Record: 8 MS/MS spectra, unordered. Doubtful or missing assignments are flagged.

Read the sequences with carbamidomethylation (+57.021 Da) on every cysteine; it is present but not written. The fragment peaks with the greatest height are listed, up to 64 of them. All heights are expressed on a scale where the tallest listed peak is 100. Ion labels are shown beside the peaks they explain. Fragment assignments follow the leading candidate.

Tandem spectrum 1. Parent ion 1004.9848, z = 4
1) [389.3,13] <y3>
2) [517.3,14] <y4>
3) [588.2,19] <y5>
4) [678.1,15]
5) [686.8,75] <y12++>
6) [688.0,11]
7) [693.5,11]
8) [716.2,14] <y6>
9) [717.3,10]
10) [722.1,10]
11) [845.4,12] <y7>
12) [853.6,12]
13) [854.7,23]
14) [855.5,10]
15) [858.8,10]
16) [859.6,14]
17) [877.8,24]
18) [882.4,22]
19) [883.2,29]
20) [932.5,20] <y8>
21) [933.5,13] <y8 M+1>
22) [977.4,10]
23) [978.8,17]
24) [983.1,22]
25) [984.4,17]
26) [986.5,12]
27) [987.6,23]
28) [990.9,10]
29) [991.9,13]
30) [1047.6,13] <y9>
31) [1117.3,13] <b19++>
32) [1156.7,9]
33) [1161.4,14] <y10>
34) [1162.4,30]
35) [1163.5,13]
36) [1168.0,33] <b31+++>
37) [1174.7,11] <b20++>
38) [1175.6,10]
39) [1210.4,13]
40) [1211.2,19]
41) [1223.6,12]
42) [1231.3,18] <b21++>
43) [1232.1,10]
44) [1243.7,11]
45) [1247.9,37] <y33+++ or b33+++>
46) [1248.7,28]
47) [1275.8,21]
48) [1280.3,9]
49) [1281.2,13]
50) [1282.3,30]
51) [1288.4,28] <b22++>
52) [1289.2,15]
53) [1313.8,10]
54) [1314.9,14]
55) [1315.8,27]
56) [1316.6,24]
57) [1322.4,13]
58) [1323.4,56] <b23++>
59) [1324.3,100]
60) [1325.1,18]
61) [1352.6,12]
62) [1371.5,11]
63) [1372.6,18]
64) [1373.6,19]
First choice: FQAANLQVHNIYAEYVH[Oxidation]FADLNAPLNDSEQAQLTR, doubtful / FQAANLQVHNLYAEYVH[Oxidation]FADLNAPLNDSEQAQLTR, doubtful / FQAANLQVH[Oxidation]NIYAEYVHFADLNAPLNDSEQAQLTR, doubtful
Observed mass: 4015.910 Da

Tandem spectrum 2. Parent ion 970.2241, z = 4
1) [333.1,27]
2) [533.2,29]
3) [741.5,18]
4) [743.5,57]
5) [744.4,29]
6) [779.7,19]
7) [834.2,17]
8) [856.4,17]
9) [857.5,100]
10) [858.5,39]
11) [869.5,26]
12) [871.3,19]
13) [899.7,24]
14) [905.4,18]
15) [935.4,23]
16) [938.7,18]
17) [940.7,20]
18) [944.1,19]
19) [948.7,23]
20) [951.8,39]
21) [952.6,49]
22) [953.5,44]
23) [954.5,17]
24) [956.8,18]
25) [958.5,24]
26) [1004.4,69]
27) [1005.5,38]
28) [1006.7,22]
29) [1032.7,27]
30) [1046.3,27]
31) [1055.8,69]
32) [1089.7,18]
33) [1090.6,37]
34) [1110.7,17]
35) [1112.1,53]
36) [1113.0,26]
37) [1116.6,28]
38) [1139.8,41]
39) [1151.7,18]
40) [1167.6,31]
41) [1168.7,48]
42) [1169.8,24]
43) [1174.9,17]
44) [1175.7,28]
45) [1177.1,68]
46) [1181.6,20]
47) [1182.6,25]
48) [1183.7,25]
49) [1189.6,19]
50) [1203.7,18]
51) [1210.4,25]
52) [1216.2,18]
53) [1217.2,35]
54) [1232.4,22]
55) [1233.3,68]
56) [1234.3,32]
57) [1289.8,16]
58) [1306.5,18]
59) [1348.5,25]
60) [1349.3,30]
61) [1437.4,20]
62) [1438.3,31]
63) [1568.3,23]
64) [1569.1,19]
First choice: unassigned
Observed mass: 3876.867 Da

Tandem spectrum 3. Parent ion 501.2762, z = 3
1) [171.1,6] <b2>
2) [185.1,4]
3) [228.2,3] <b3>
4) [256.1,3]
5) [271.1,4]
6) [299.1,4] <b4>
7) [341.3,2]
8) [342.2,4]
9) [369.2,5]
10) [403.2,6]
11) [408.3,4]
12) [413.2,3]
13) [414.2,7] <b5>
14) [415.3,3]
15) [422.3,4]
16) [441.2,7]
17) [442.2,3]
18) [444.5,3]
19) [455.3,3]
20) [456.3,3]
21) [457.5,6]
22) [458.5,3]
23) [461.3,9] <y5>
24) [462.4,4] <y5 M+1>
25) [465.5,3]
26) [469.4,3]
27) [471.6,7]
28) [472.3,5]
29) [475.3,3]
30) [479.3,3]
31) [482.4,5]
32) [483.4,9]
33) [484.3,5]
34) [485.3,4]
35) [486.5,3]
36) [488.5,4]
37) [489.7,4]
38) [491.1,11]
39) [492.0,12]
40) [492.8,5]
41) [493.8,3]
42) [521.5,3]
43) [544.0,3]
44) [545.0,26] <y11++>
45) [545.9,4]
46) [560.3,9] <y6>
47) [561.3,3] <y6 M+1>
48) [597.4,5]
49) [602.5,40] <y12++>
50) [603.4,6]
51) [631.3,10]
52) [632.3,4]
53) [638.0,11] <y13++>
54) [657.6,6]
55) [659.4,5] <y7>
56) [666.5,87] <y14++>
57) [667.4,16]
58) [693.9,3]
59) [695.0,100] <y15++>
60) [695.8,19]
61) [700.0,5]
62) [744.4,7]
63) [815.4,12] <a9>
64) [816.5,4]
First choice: LGGADGKTE[Methyl]VVSIGGK, leaning / LGGADGK[Methyl]TEVVSIGGK, doubtful
Same sequence; the site is what is uncertain.
Observed mass: 1500.807 Da

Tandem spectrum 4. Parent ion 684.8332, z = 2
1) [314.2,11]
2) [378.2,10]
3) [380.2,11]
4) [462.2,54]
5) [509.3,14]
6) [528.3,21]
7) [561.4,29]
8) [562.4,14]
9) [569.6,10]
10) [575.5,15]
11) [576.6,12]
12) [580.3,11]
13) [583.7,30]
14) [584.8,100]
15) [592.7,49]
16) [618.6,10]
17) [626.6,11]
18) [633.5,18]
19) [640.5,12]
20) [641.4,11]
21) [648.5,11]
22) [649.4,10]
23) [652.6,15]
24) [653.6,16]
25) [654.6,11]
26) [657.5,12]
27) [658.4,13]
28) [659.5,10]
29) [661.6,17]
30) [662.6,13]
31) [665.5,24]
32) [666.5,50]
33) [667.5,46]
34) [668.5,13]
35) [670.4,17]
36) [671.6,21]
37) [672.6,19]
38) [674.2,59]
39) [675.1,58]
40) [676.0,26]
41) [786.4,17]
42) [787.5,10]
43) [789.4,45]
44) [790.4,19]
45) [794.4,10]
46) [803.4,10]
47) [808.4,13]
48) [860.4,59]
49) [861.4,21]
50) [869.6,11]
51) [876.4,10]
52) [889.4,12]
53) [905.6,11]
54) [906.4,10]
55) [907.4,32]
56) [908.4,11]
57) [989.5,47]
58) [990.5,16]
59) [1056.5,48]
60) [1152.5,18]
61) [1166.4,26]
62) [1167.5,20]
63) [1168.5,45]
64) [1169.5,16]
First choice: no confident match
Observed mass: 1367.652 Da

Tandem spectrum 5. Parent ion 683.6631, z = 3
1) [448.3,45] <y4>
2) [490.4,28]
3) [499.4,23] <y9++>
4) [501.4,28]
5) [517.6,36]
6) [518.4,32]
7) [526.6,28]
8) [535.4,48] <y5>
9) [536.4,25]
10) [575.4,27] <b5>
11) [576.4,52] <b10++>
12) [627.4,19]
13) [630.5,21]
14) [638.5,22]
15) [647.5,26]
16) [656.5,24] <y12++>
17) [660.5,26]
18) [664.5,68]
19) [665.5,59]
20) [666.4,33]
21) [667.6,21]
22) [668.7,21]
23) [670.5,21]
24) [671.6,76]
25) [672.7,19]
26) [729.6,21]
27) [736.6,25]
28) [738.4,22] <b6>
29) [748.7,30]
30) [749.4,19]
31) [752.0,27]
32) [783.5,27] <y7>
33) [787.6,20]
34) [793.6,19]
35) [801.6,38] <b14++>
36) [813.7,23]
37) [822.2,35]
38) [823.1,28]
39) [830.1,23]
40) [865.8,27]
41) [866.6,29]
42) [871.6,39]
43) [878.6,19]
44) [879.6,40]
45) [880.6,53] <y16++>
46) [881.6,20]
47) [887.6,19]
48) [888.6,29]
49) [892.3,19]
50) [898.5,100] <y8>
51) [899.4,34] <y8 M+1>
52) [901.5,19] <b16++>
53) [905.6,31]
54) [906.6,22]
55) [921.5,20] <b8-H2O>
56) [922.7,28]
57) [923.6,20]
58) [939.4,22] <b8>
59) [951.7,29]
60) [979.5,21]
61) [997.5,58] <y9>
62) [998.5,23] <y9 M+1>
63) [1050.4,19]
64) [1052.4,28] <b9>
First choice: SW[Oxidation]VDAYNSLVDTFSSLTK, leaning
Observed mass: 2047.967 Da

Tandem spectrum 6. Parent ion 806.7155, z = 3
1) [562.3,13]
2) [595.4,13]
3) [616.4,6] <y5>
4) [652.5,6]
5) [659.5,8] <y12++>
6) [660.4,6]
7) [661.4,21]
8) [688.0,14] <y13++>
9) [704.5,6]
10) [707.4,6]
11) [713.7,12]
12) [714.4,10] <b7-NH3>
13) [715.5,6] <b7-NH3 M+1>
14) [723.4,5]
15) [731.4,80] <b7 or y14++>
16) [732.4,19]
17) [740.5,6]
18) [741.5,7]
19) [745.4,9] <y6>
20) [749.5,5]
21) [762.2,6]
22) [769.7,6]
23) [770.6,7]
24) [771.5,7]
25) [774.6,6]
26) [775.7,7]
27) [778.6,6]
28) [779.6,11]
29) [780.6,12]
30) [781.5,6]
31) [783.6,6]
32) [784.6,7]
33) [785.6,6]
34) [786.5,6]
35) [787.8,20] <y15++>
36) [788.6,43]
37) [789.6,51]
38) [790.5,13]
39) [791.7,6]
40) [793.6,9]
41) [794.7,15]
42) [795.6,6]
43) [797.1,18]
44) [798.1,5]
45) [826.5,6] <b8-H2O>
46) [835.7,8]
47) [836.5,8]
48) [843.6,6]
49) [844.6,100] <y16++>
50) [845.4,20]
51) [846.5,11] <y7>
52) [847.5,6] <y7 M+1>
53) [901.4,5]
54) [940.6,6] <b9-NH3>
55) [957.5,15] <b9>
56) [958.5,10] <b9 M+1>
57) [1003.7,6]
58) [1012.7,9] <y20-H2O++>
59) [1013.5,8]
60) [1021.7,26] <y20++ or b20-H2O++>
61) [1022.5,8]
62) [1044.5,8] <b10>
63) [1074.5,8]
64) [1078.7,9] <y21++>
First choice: DFNPSGIILSGGPESTTEE[Methyl]NSPR, leaning / DFNPSGIILSGGPESTTE[Methyl]ENSPR, doubtful
Same sequence; the site is what is uncertain.
Observed mass: 2417.125 Da

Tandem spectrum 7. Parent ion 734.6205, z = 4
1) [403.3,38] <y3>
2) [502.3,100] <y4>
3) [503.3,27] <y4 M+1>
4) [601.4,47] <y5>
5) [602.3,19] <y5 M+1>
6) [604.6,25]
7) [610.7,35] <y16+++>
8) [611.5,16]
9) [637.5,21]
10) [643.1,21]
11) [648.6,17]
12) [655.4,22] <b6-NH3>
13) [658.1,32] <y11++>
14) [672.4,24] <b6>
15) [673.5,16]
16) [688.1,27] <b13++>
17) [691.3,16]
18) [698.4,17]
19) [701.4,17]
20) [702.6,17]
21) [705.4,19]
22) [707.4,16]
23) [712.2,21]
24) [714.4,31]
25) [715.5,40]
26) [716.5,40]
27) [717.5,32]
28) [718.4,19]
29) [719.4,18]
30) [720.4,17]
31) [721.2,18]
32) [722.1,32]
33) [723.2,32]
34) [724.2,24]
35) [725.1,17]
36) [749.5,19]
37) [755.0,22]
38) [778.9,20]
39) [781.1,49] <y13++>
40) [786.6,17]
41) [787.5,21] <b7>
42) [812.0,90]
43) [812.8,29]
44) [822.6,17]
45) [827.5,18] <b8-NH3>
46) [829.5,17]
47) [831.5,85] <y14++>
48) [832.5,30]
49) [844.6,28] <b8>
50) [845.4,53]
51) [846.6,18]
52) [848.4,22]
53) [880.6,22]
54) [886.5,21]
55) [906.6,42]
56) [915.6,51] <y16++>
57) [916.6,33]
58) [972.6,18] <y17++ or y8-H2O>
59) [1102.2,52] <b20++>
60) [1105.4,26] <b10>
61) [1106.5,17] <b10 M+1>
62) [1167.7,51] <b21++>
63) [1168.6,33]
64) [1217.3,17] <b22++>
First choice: FLLANLN[Deamidated]GFNPATDMVKPEEMVVLDR at M+1, leaning / FLLAN[Deamidated]LNGFNPATDMVKPEEMVVLDR at M+1, doubtful
Observed mass: 2934.453 Da (M+1 peak)

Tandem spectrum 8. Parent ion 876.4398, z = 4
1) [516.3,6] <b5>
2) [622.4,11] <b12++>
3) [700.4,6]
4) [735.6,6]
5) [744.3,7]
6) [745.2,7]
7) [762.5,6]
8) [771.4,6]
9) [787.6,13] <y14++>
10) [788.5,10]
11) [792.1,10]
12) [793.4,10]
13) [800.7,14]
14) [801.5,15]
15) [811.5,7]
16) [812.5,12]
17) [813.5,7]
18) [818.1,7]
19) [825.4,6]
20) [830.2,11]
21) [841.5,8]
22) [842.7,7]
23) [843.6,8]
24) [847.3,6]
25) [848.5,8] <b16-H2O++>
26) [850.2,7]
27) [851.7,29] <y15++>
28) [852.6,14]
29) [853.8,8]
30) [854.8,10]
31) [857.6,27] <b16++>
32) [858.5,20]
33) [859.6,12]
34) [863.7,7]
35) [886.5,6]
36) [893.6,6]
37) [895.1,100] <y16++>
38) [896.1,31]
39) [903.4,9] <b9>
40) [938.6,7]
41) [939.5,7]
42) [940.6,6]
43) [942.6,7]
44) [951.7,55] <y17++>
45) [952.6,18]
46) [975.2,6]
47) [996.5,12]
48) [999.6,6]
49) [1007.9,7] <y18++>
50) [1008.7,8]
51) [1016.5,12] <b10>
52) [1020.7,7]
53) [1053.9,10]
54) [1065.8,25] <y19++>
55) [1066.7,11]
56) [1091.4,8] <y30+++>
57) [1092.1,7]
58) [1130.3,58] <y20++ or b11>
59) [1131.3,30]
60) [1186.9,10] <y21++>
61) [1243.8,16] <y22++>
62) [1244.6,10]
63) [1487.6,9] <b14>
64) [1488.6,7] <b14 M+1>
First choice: TEITANSADINIEDLISQEDVVVTLSHQGYVK at M+1, leaning / TEITANSADIN[Deamidated]IEDLISQEDVVVTLSHQGYVK, doubtful
Observed mass: 3501.730 Da (M+1 peak)

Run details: Cells pelleted and boiled in SDS buffer; SDS-PAGE with six gel slices per lane; TCEP reduction, iodoacetamide alkylation, trypsin digestion; label-free HPLC-ESI-MS/MS on an LTQ Orbitrap Velos Pro. The sample was digested using trypsin. Data acquired on LTQ Orbitrap Velos. Fragment masses are of low resolution, good to about 0.5 m/z.